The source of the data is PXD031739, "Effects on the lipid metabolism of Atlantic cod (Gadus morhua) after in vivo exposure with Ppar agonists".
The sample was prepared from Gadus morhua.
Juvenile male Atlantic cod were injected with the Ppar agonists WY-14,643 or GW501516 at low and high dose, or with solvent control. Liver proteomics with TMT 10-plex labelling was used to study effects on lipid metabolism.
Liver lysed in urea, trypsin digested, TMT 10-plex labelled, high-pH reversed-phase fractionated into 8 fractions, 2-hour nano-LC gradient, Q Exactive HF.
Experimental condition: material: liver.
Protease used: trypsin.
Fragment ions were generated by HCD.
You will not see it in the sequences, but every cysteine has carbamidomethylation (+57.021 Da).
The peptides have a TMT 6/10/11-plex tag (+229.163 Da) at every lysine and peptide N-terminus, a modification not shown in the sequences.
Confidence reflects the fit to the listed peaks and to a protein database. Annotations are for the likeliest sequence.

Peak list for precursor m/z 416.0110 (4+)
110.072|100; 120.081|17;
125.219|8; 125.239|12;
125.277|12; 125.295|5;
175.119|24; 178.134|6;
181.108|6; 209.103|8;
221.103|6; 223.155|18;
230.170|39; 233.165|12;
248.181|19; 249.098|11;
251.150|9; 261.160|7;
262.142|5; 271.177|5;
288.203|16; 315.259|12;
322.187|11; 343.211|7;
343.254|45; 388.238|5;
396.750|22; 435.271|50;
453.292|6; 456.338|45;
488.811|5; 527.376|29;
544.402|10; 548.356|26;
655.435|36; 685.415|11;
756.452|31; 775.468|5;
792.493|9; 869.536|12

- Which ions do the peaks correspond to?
  175.119: y1 +R
288.203: y2 +I
435.271: y3 +F
548.356: y4 +L
685.415: y5 +H
343.211: y5(2+)
756.452: y6 +A
869.536: y7 +I
343.254: b1 +L
456.338: b2 +L
527.376: b3 +A
655.435: b4 +Q
792.493: b5 +H
396.750: b5(2+)
453.292: b6(2+) +I
488.811: b7(2+) +A
271.177: y2-NH3
775.468: b5-NH3
388.238: b5-NH3(2+)
315.259: a1
181.108: internal AH-CO
209.103: internal AH
223.155: internal HI-CO
233.165: internal LF-CO
251.150: internal HI
261.160: internal LF
322.187: internal HIA
110.072: imm H
120.081: imm F
230.170: whole tag

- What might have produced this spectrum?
  LLAQHIAHLFIR
Assignment confidence: very high
Competing matches: none in contention

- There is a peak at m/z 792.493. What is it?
  The annotation at m/z 792.493 is b5, which stands for the first 5 residues (LLAQH), charge 1+.

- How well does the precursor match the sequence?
  Theory gives m/z 416.0108; the error is then +0.6 ppm.

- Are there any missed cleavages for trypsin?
  Zero.